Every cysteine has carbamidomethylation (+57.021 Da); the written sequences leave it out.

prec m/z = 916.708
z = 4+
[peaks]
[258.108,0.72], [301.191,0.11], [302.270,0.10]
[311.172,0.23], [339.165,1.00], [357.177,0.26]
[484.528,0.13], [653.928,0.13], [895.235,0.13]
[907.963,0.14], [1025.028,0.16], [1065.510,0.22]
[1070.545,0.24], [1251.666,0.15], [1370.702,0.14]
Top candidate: EQVINAATEAACMILHVDDIVAAASPKQEGGTPTR (weak, 60%)
Measured neutral mass: 3662.803 Da
Peak assignments: b3-H2O (339.165); b2 (258.108); b3 (357.177); y10 (1070.545); y31+++ (1065.510); y20++ (1025.028); y14 (1370.702)

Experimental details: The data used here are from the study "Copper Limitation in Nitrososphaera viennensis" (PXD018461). This one is from Nitrososphaera viennensis EN76. Cleaved with trypsin. Data acquired on Q Exactive Plus. These are deconvoluted peaks, so an ion of higher charge, the precursor included, can appear at its 1+ m/z.